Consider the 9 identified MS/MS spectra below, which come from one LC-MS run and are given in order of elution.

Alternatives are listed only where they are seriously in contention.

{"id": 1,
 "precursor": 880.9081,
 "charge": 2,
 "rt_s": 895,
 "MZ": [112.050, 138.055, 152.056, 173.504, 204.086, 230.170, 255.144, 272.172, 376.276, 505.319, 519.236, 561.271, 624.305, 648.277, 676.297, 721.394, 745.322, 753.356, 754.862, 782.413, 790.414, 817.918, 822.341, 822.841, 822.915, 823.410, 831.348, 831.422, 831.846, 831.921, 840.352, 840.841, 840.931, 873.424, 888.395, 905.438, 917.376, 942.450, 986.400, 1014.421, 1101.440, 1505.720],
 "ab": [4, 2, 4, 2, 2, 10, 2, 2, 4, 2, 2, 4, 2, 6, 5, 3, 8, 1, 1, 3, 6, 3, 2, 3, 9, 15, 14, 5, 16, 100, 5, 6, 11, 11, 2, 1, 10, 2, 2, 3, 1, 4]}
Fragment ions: 376.276 is y1, 505.319 is y2, 721.394 is y4, 888.395 is y5, 873.424 is b6, 790.414 is y5-H3PO4, 905.438 is y6-H3PO4, 986.400 is y6-NH3, 624.305 is y9-H3PO4^2+, 942.450 is b7-H3PO4, 831.921 is p-H3PO4^2+, 230.170 is whole tag
Top candidate: (tmt)-GERGEDS(ph)SEEK(tmt)
Reliability: 98%
Next best: none
Formula: C62[13C]8H116N17[15N]2O31P; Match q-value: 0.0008; Source protein: Secretogranin-1 (CHGB, P05060); Protein's organism: Homo sapiens

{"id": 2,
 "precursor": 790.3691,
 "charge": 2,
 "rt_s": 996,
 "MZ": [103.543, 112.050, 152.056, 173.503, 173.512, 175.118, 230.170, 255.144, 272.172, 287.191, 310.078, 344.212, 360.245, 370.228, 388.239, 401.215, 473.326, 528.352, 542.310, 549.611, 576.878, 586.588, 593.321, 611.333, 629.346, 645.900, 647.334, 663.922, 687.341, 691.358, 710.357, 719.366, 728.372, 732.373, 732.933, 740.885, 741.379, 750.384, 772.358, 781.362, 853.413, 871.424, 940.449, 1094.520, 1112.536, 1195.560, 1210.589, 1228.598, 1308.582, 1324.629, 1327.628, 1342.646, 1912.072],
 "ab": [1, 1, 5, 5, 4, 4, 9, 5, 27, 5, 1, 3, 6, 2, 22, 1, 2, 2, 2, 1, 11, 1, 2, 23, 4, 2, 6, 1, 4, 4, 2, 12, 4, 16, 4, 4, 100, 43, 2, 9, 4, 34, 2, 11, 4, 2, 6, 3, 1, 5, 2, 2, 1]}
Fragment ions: 175.118 is y1, 272.172 is y2, 401.215 is y3, 687.341 is y6, 871.424 is y8, 287.191 is b1, 388.239 is b2, 542.310 is b4, 255.144 is y2-NH3, 853.413 is y8-H2O, 940.449 is y9-H3PO4, 1094.520 is y11-H3PO4, 1195.560 is y12-H3PO4, 370.228 is b2-H2O, 611.333 is b5-H3PO4, 1210.589 is b11-H3PO4, 360.245 is a2, 741.379 is p-H3PO4^2+, 781.362 is p-H2O^2+, 230.170 is whole tag
Top candidate: (tmt)-GTPGS(ph)PSGTQEPR
Reliability: 95%
Next best: none
Formula: C59[13C]4H104N18[15N]O26P; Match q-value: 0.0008; Source protein: snRNA-activating protein complex subunit 4 (SNAPC4, Q5SXM2); Protein's organism: Homo sapiens

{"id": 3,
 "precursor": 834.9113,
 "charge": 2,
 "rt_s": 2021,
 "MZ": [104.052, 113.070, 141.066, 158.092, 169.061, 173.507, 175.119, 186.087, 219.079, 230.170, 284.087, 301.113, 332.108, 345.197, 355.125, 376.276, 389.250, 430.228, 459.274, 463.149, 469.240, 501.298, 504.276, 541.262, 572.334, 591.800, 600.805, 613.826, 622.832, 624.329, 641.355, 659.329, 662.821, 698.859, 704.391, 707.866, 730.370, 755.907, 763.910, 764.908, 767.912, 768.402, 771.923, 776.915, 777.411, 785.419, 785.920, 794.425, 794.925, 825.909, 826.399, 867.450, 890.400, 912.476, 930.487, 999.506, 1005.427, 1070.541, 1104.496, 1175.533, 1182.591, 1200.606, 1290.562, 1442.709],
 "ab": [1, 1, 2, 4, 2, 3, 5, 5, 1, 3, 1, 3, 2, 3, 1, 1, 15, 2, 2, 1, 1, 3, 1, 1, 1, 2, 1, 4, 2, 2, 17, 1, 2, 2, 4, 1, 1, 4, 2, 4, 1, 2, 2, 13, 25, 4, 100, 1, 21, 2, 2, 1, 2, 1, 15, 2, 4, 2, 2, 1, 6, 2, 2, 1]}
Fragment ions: 175.119 is y1, 389.250 is y3, 504.276 is y4, 704.391 is y6, 930.487 is y8, 662.821 is y11^2+, 345.197 is b1, 501.298 is b2, 572.334 is b3, 158.092 is y1-NH3, 912.476 is y8-H2O, 999.506 is y9-H3PO4, 1070.541 is y10-H3PO4, 613.826 is y11-H3PO4^2+, 641.355 is b4-H3PO4, 867.450 is b6-H3PO4, 1182.591 is b9-H3PO4, 591.800 is b9-H3PO4^2+, 698.859 is b11-H3PO4^2+, 785.920 is p-H3PO4^2+, 825.909 is p-H2O^2+, 826.399 is p-NH3^2+, 230.170 is whole tag
Top candidate: (tmt)-DRAS(ph)PESLDLTR
Reliability: 99%
Next best: none
Formula: C63[13C]4H115N19[15N]O27P; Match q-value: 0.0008; Source protein: Prospero homeobox protein 1 (PROX1, Q92786); Protein's organism: Homo sapiens

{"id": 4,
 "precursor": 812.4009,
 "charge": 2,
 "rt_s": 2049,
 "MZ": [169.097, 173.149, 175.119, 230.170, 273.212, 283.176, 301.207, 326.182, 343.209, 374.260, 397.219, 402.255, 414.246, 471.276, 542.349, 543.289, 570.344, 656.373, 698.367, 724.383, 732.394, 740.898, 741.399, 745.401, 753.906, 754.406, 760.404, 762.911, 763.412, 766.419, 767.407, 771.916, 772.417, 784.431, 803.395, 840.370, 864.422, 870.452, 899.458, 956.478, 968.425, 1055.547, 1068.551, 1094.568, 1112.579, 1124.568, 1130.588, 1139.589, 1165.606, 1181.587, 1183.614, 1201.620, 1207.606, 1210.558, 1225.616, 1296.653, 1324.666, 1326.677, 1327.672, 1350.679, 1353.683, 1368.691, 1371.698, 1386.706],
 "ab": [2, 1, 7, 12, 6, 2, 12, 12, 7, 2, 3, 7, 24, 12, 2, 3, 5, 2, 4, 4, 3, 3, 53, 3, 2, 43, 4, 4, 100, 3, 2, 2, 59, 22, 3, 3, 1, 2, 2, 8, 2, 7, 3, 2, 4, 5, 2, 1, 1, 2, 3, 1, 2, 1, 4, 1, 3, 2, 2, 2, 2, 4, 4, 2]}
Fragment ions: 175.119 is y1, 343.209 is y3, 414.246 is y4, 543.289 is y5, 656.373 is y6, 784.431 is y7, 899.458 is y8, 956.478 is y9, 1055.547 is y10, 301.207 is b1, 402.255 is b2, 840.370 is b6, 968.425 is b7, 1210.558 is b9, 326.182 is y3-NH3, 397.219 is y4-NH3, 766.419 is y7-H2O, 767.407 is y7-NH3, 1124.568 is y11-H3PO4, 1225.616 is y12-H3PO4, 471.276 is b3-H3PO4, 570.344 is b4-H3PO4, 870.452 is b7-H3PO4, 1112.579 is b9-H3PO4, 1183.614 is b10-H3PO4, 273.212 is a1, 374.260 is a2, 763.412 is p-H3PO4^2+, 803.395 is p-H2O^2+, 169.097 is int(AP), 230.170 is whole tag
Top candidate: (tmt)-ATS(ph)VGDQLEAPAR
Reliability: 99%
Next best: none
Formula: C62[13C]4H112N18[15N]O26P; Source protein: Phospholipid-transporting ATPase IB (ATP8A2, Q9NTI2); Protein's organism: Homo sapiens

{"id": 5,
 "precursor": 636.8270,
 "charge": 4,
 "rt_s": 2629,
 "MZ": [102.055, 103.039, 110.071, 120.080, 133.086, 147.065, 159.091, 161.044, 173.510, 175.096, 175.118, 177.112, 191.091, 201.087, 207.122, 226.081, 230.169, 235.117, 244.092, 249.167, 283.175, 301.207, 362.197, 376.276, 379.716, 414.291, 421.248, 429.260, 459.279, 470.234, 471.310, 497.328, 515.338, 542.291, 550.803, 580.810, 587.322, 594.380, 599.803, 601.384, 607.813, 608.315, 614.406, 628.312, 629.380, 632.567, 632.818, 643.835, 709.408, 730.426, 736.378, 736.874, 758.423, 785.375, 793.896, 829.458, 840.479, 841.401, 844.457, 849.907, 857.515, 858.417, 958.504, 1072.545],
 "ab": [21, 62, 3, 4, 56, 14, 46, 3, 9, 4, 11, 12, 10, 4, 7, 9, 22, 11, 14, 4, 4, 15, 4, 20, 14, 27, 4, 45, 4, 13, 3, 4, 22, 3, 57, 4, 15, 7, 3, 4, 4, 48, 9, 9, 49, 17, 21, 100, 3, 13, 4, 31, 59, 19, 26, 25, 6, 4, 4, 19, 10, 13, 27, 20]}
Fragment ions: 175.118 is y1, 857.515 is y5, 429.260 is y5^2+, 550.803 is y7^2+, 608.315 is y8^2+, 643.835 is y9^2+, 736.874 is y10^2+, 793.896 is y11^2+, 858.417 is y12^2+, 301.207 is b1, 414.291 is b2, 515.338 is b3, 629.380 is b4, 758.423 is b5, 829.458 is b6, 958.504 is b7, 1072.545 is b8, 542.291 is y7-NH3^2+, 599.803 is y8-NH3^2+, 785.375 is y11-NH3^2+, 849.907 is y12-NH3^2+, 497.328 is b3-H2O, 601.384 is a4, 730.426 is a5, 632.567 is p-NH3^4+, 201.087 is int(EA), 226.081 is int(NE-H2O), 244.092 is int(NE), 102.055 is immonium E, 159.091 is immonium W, 230.169 is whole tag, 632.818 is p-NH3^4+ isotope
Top candidate: (tmt)-ALTNEAENWADNEPNNK(tmt)R
Reliability: 99%
Next best: none
Formula: C102[13C]8H172N30[15N]2O37; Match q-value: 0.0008; Source protein: P-selectin (SELP, P16109); Protein's organism: Homo sapiens

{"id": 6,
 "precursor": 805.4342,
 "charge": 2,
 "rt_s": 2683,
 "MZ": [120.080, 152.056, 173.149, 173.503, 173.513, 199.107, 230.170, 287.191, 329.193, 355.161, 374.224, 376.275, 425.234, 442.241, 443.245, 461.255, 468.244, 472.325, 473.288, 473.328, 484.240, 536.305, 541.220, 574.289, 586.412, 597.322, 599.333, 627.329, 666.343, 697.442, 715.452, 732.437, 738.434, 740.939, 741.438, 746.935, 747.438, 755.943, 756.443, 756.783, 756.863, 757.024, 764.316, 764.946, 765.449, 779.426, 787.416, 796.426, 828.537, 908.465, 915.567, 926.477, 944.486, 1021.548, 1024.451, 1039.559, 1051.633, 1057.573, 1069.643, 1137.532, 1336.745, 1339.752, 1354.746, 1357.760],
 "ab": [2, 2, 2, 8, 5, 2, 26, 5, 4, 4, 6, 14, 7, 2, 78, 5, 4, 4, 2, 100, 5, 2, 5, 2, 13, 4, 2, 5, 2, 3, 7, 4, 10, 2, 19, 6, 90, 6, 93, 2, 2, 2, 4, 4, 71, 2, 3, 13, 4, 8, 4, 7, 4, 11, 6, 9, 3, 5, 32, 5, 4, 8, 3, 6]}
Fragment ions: 376.275 is y1, 473.328 is y2, 586.412 is y3, 715.452 is y4, 828.537 is y5, 915.567 is y6, 1069.643 is y8, 287.191 is b1, 374.224 is b2, 541.220 is b3, 1024.451 is b8, 1137.532 is b9, 697.442 is y4-H2O, 1051.633 is y8-H2O, 443.245 is b3-H3PO4, 597.322 is b5-H3PO4, 764.316 is b6-H2O, 926.477 is b8-H3PO4, 1039.559 is b9-H3PO4, 756.443 is p-H3PO4^2+, 796.426 is p-H2O^2+, 484.240 is int(PGSLE), 230.170 is whole tag
Top candidate: (tmt)-GSS(ph)PGSLEIPK(tmt)
Reliability: 99%
Next best: none
Formula: C62[13C]8H119N14[15N]2O24P; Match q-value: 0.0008; Source protein: Ral GTPase-activating protein subunit alpha-1 (RALGAPA1, Q6GYQ0); Protein's organism: Homo sapiens

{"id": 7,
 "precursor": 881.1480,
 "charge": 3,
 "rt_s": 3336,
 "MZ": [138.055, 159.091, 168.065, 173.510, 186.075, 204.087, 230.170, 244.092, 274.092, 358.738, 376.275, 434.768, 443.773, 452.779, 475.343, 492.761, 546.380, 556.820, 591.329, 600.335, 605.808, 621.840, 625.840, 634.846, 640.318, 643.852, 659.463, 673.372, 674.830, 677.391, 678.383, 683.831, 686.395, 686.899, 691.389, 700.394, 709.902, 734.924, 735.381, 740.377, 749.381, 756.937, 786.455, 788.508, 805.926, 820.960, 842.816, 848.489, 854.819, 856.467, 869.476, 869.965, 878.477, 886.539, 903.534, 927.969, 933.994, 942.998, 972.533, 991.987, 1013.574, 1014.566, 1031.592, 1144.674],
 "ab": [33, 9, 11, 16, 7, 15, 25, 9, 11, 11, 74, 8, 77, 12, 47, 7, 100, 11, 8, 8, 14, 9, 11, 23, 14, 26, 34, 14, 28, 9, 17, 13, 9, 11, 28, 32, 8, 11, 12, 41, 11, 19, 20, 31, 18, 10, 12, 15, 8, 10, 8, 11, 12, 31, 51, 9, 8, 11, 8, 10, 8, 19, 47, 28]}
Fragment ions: 376.275 is y1, 475.343 is y2, 546.380 is y3, 659.463 is y4, 788.508 is y5, 903.534 is y6, 1031.592 is y7, 1144.674 is y8, 358.738 is b2^2+, 492.761 is b4^2+, 605.808 is b6^2+, 749.381 is b9^2+, 805.926 is b10^2+, 991.987 is b13^2+, 1013.574 is y7-H2O, 1014.566 is y7-NH3, 886.539 is b4-H3PO4, 443.773 is b4-H3PO4^2+, 556.820 is b6-H3PO4^2+, 600.335 is b7-H3PO4^2+, 640.318 is b7-H2O^2+, 643.852 is b8-H3PO4^2+, 683.831 is b8-H2O^2+, 700.394 is b9-H3PO4^2+, 740.377 is b9-H2O^2+, 756.937 is b10-H3PO4^2+, 820.960 is b11-H3PO4^2+, 878.477 is b12-H3PO4^2+, 942.998 is b13-H3PO4^2+, 848.489 is p-H3PO4^3+, 244.092 is int(QD), 230.170 is whole tag
Top candidate: (tmt)-K(tmt)ETS(ph)PESSLIQDEIAVK(tmt)
Reliability: 95%
Next best: none
Formula: C104[13C]12H197N23[15N]3O40P; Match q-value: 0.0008; Source protein: Microtubule-associated protein 2 (MAP2, P11137); Protein's organism: Homo sapiens

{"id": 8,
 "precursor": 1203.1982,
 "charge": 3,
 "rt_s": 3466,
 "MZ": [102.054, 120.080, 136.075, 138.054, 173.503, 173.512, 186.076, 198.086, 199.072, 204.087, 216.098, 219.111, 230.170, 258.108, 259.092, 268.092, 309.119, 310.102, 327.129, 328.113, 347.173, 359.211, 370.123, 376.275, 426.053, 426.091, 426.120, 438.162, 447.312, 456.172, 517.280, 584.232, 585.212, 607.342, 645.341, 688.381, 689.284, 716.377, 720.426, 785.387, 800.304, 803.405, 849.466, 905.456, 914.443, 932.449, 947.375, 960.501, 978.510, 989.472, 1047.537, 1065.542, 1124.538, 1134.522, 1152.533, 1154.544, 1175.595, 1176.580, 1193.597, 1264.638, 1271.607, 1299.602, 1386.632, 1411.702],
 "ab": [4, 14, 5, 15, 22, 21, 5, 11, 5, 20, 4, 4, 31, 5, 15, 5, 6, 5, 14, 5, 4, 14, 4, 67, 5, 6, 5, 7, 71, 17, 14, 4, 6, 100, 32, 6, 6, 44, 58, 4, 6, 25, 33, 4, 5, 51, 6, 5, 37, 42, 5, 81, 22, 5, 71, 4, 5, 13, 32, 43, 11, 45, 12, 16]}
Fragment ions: 376.275 is y1, 447.312 is y2, 607.342 is y3, 720.426 is y4, 849.466 is y5, 978.510 is y6, 1065.542 is y7, 1193.597 is y8, 1264.638 is y9, 1411.702 is y10, 359.211 is b1, 517.280 is b3, 645.341 is b4, 716.377 is b5, 803.405 is b6, 932.449 is b7, 989.472 is b8, 1152.533 is b9, 1299.602 is b10, 1386.632 is b11, 960.501 is y6-H2O, 1047.537 is y7-H2O, 1175.595 is y8-H2O, 1176.580 is y8-NH3, 914.443 is b7-H2O, 1134.522 is b9-H2O, 688.381 is a5, 1124.538 is a9, 1271.607 is a10, 198.086 is int(SQ-H2O), 216.098 is int(SQ), 219.111 is int(FA), 258.108 is int(QE), 259.092 is int(EE), 347.173 is int(FAQ), 102.054 is immonium E, 120.080 is immonium F, 136.075 is immonium Y, 230.170 is whole tag
Top candidate: (tmt)-EGTQASEGYFSQS(ph)QEEEFAQSEELC(cam)AK(tmt)
Reliability: 95%
Next best: none
Formula: C144[13C]8H230N35[15N]2O60PS; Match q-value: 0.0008; Source protein: Drebrin (DBN1, Q16643); Protein's organism: Homo sapiens

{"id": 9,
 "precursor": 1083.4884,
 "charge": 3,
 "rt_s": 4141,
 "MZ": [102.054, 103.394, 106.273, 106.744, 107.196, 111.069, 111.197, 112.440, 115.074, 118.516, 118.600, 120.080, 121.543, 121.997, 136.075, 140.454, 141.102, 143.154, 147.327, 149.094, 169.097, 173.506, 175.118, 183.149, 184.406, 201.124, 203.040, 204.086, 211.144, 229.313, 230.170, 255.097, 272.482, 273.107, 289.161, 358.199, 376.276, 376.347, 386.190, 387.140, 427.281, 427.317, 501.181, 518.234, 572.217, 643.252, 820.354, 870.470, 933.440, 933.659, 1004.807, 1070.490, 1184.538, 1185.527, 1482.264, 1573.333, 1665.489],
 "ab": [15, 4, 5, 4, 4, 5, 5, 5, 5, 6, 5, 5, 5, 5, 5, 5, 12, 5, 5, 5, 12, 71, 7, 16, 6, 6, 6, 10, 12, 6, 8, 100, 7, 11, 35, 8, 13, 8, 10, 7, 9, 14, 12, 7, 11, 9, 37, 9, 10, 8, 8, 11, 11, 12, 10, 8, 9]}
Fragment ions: 175.118 is y1, 289.161 is y2, 518.234 is y4, 820.354 is y7, 933.440 is y8, 1070.490 is y9, 1184.538 is y10, 273.107 is b2, 386.190 is b3, 255.097 is b2-H2O, 358.199 is a3, 102.054 is immonium E, 120.080 is immonium F, 136.075 is immonium Y
Top candidate: (ac)-TELPAPLSYFQNAQMSEDNHLSNTNDNR
Reliability: 90%
Next best: none
Formula: C136H206N40O51S; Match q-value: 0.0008

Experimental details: This one is from Homo sapiens. SDS lysis of frozen tumour tissue, pooling per subgroup, trypsin digestion, TMT 4-plex labelling, basic pH RP fractionation into 12 fractions, TiO2 phosphopeptide enrichment; nanoLC-MS/MS on Orbitrap Fusion/Velos, HCD, data-dependent. Sample conditions: material: pituitary tumour tissue; clinical group: non-functioning pituitary tumour; extract: TiO2 phosphopeptide enrichment; tmt channels: non-invasive/non-recurrent (126), invasive (127, 129), recurrent (130); fraction: bRPLC fraction 2. The digestion used trypsin. Fragment ions were generated by HCD.